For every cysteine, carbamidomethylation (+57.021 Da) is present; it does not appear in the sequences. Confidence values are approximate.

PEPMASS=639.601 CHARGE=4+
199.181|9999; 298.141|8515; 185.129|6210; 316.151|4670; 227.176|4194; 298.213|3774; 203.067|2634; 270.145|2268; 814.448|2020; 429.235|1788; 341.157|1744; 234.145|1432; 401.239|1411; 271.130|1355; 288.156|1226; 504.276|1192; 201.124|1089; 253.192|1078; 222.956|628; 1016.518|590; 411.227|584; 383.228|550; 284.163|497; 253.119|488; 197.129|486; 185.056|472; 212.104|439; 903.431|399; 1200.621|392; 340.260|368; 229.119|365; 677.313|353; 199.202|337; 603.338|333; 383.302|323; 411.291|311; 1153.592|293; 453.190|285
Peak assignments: {"y2": 234.145, "y5": 504.276, "y8": 814.448, "b2": 203.067, "b3": 316.151, "b4": 429.235, "b2-H2O": 185.056, "b3-H2O": 298.141, "b4-H2O": 411.227, "a3": 288.156, "a4": 401.239, "internal-ILA": 298.213, "internal-LIL": 340.260}
Plausible peptides: {"N[+0.9840]SLILAILDEYRPNKPNVGNVSK": "90%"}
Chemical formula: C113H187N31O36 | Theoretical neutral mass: 2554.3755 Da | From protein: Biotin carboxylase (SMACR_09567, A0A8S8ZG96) | Organism: Sordaria macrospora | Order not shown by the fragments: N1-S2, L5-K15, P16-V18, G19-V21, S22-K23

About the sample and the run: The specimen is from Sordaria macrospora. Experimental condition: material: mycelium, biotin affinity-enriched proteins; medium: Biomalt maize medium. The digest was prepared with trypsin. Which instrument? Q Exactive HF. Note that fragments of known charge are reported as if singly charged.